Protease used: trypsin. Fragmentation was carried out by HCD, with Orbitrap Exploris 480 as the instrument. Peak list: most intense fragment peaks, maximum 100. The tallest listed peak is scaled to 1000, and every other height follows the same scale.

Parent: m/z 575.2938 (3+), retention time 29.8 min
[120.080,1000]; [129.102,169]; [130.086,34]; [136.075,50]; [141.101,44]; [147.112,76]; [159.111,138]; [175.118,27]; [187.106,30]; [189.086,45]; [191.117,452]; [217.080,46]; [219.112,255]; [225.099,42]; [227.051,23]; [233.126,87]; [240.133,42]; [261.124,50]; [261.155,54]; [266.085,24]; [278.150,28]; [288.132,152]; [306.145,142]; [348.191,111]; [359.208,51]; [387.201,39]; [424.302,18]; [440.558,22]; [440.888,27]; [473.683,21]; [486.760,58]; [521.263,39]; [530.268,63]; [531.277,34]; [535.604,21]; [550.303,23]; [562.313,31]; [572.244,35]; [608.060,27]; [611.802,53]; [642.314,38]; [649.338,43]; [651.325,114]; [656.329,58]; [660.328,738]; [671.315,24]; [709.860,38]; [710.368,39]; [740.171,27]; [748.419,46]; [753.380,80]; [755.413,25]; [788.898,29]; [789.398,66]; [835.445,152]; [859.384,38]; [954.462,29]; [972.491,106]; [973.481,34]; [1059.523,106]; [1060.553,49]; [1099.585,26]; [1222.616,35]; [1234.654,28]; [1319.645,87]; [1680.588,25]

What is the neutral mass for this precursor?
1722.860 Da; that is (m/z − 1.00728) times 3.

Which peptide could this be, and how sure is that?
* FASVPYSHSVSTISNK | 0.99

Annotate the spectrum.
120.080 -> imm. F | 129.102 -> y1-H2O+ | 130.086 -> y1-NH3+ | 136.075 -> imm. Y | 147.112 -> y1+ | 159.111 -> int(SV-CO) | 187.106 -> int(SV) | 189.086 -> int(ST) | 191.117 -> a2+ | 219.112 -> b2+ | 225.099 -> int(SH) | 233.126 -> int(PY-CO) | 261.124 -> int(PY) | 261.155 -> y2+ | 278.150 -> a3+ | 288.132 -> b3-H2O+ | 306.145 -> b3+ | 348.191 -> y3+ | 387.201 -> b4-H2O+ | 486.760 -> y9++ | 521.263 -> y10-H2O++ | 530.268 -> y10++ | 562.313 -> y5+ | 572.244 -> int(PYSHS) | 611.802 -> y11++ | 651.325 -> y12-H2O++ | 660.328 -> y12++ | 671.315 -> int(PYSHSV) | 709.860 -> y13++ | 710.368 -> y13++ iso1 | 748.419 -> y7+ | 753.380 -> y14++ | 788.898 -> y15++ | 789.398 -> b15++ | 835.445 -> y8+ | 1059.523 -> y10+ | 1222.616 -> y11+ | 1319.645 -> y12+

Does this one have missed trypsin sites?
None.

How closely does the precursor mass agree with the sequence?
Referenced to the computed m/z of 575.2932, the error is +1.1 ppm.

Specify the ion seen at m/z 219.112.
Peak at m/z 219.112, assigned b2+: the first 2 residues (FA), charge 1+.